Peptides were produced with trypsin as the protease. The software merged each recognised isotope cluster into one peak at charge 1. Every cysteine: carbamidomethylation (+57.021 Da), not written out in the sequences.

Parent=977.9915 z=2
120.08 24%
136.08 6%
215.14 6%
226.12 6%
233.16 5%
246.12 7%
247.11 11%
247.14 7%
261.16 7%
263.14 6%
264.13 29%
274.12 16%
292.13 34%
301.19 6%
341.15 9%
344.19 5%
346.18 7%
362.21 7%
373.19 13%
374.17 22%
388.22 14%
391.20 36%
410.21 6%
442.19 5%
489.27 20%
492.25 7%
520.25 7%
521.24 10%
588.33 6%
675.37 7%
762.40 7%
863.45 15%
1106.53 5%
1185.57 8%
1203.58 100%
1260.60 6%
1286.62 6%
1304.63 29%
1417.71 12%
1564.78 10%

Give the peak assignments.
[(1203.58, "y12"), (391.20, "b3"), (292.13, "b2"), (1304.63, "y13"), (264.13, "a2"), (120.08, "imm. F"), (374.17, "b3-NH3"), (489.27, "y5"), (274.12, "b2-H2O"), (863.45, "y9"), (388.22, "y4"), (373.19, "b3-H2O"), (1417.71, "y14"), (1564.78, "y15"), (521.24, "b4-NH3"), (341.15, "int PQD"), (1185.57, "y12-H2O"), (362.21, "int FLT"), (247.14, "int VF"), (675.37, "y7"), (520.25, "b4-H2O"), (261.16, "int FL"), (762.40, "y8"), (410.21, "int YVF"), (263.14, "int YV"), (136.08, "imm. Y"), (215.14, "int LT"), (588.33, "y6"), (226.12, "int PQ"), (1286.62, "y13-H2O"), (301.19, "y3"), (233.16, "int FL-CO"), (344.19, "int FLT-H2O"), (1106.53, "y11"), (442.19, "int TPQD")]

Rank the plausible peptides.
QYVFLTPQDTSSVTSGPK
Est. probability: 0.99

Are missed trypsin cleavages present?
Count: 0.

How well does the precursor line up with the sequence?
Using the theoretical m/z of 977.9915, one obtains an error of 0.0 ppm.

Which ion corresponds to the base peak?
The peak at m/z 1203.58 is assigned to y12, which represents the last 12 residues (PQDTSSVTSGPK), charge 1+.

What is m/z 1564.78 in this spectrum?
The identity of the m/z 1564.78 peak is y15: the last 15 residues (FLTPQDTSSVTSGPK), charge 1+.